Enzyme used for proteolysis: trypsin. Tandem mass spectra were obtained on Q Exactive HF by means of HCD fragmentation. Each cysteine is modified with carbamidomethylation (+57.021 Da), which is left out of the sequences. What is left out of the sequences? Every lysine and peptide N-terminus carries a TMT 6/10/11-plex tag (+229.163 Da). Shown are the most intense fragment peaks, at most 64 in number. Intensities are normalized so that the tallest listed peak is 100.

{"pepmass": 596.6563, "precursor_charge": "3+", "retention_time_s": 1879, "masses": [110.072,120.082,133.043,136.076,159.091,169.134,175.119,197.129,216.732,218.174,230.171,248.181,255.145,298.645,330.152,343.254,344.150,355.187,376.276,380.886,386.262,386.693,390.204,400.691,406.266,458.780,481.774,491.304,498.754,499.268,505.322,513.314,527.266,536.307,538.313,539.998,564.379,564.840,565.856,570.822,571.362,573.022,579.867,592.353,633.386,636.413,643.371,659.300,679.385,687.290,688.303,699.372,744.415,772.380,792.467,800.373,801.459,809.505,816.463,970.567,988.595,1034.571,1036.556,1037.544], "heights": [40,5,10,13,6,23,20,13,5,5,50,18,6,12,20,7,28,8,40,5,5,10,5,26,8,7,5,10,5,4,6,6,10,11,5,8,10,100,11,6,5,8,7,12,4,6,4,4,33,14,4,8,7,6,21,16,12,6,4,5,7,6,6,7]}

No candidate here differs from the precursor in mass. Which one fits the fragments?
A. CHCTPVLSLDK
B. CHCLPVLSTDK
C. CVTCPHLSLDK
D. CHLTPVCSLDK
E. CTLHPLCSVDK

Result: B, CHCLPVLSTDK. The matched b and y ions number 6 for A, 13 for B, 3 for C, 4 for D and 3 for E.

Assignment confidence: 0.99
Peaks accounted for:
230.171: whole tag
110.072: immonium H
376.276: y1
679.385: y4
344.150: b3++
400.691: b4++
792.467: y5
800.373: b4
687.290: b3
592.353: y3
527.266: b2
491.304: y2
133.043: immonium C(cam)
988.595: y7
772.380: a4
498.754: b6++
390.204: b1
970.567: y7-H2O
499.268: a2
659.300: a3